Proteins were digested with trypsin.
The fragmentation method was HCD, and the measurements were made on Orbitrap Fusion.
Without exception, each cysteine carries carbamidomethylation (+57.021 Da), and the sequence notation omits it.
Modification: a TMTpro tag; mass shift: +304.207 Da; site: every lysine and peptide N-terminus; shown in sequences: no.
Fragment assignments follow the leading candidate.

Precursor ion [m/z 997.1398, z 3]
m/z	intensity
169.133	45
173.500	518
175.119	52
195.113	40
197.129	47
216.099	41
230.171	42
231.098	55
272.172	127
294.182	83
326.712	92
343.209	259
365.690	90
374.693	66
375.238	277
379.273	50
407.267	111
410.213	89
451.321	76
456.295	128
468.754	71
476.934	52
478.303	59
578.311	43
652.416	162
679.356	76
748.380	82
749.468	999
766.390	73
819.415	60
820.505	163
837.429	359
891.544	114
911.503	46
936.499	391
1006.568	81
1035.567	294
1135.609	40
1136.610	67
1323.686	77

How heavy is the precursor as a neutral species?
2988.398 Da [(m/z − 1.00728) × 3].

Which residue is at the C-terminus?
That is arginine (R).

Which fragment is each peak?
749.468: y_7
936.499: b_7
837.429: b_6
1035.567: b_8
375.238: y_7(2+)
343.209: y_3
820.505: y_8
652.416: y_6
456.295: y_4
272.172: y_2
891.544: y_9
407.267: int. PPVI
326.712: y_6(2+)
294.182: int. PPV
748.380: b_5-H2O
1006.568: y_10
679.356: b_4
766.390: b_5
1136.610: b_9
819.415: b_6-H2O
478.303: int. PPVIA
231.098: int. ET
175.119: y_1
197.129: int. PV
169.133: int. PV-CO
578.311: b_3
1135.609: y_11
195.113: int. PP

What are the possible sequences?
GSETSAVVTEEDDDDEDAAPPVIAPR, 0.99